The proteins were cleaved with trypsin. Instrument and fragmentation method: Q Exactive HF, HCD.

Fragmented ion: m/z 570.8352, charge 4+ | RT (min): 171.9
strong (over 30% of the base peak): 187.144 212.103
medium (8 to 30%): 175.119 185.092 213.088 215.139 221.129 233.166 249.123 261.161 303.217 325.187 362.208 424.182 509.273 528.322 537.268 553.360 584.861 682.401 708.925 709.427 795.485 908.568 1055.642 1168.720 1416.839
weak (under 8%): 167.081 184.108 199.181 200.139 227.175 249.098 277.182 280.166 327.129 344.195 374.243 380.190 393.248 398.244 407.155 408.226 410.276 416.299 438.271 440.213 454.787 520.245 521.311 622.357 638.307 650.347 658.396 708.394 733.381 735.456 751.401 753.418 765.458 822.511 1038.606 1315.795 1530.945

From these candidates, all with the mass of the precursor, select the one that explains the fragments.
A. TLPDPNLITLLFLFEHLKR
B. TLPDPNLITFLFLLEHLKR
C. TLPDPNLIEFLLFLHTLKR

TLPDPNLITFLFLLEHLKR, option B.

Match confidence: 99%
Labelled peaks: 175.119: y1; 184.108: internal PN-28; 185.092: internal PD-28; 187.144: a2; 199.181: internal LI-28; 200.139: y3-17^2; 212.103: internal PN; 213.088: internal PD; 215.139: b2; 221.129: internal TF-28; 227.175: internal LI; 233.166: internal FL-28; 249.123: internal TF; 261.161: internal FL; 277.182: y4^2; 303.217: y2; 325.187: internal PNL; 327.129: internal DPN; 344.195: internal ITF-18; 362.208: internal ITF; 374.243: internal LFL; 380.190: internal LEH; 398.244: y6^2; 408.226: internal FLF; 416.299: y3; 424.182: internal PDPN; 438.271: internal PNLI; 440.213: internal DPNL; 454.787: y7^2; 509.273: internal TFLF; 521.311: internal FLFL; 528.322: y8^2; 537.268: internal PDPNL; 553.360: y4; 584.861: y9^2; 650.347: internal PDPNLI; 658.396: y10^2; 682.401: y5; 708.925: y11^2; 709.427: y11^2+i; 733.381: b7-18; 751.401: b7; 765.458: y12^2; 795.485: y6; 908.568: y7; 1038.606: y8-17; 1055.642: y8; 1168.720: y9; 1315.795: y10; 1416.839: y11